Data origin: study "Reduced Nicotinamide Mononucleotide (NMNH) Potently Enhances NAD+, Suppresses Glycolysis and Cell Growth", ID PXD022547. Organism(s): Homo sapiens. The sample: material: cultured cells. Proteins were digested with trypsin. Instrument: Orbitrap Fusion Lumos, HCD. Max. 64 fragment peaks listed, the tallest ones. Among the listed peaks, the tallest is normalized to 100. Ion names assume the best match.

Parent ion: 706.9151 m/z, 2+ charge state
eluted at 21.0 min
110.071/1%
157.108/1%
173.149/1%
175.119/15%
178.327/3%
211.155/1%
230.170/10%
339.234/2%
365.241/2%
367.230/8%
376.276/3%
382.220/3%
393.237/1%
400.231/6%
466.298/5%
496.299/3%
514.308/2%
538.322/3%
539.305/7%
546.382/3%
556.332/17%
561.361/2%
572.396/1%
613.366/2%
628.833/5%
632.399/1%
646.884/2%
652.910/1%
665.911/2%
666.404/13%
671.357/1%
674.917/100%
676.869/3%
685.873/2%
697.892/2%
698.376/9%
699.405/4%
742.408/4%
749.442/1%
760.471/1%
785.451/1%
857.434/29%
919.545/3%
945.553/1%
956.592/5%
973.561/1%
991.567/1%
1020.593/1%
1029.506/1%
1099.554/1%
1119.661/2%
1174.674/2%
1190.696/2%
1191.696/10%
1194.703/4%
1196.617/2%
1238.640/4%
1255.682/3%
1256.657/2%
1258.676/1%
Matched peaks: -
Call: none found
Precursor neutral mass: 1411.816 Da